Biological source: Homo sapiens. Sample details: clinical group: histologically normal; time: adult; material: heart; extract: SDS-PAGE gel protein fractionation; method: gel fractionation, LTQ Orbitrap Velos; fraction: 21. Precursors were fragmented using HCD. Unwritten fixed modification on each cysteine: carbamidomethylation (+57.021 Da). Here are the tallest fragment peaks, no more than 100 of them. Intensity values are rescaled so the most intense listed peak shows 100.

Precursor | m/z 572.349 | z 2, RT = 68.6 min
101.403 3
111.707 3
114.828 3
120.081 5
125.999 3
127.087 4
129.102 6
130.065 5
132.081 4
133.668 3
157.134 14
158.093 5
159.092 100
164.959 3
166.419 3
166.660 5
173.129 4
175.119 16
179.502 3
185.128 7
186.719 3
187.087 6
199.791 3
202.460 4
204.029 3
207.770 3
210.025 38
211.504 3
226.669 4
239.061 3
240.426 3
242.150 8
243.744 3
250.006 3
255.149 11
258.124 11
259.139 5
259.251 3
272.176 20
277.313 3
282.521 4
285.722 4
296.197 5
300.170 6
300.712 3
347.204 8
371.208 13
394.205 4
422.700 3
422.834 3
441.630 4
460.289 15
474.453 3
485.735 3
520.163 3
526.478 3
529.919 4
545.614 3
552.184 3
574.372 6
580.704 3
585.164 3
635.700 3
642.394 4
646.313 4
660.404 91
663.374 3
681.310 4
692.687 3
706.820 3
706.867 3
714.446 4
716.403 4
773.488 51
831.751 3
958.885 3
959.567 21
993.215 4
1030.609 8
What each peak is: a2 = 157.134, y1-NH3 = 158.093, imm W = 159.092, y1 = 175.119, b2 = 185.128, internal AW = 258.124, y2-NH3 = 259.139, internal WL-CO = 272.176, internal WL = 300.170, y3 = 347.204, b3 = 371.208, y4 = 460.289, y6-H2O = 642.394, y6 = 660.404, y7 = 773.488, y8 = 959.567, y9 = 1030.609
Peptide: LAWLSILATR (99%)
Chemical formula: C54H90N14O13
Calculated mass: 1142.6812 Da
Explained intensity: 60%
Source protein: Phosphoglucomutase-1 (PGM1, P36871)
Protein positions: 396-405
Taxon: Homo sapiens
Measured neutral mass: 1142.683 Da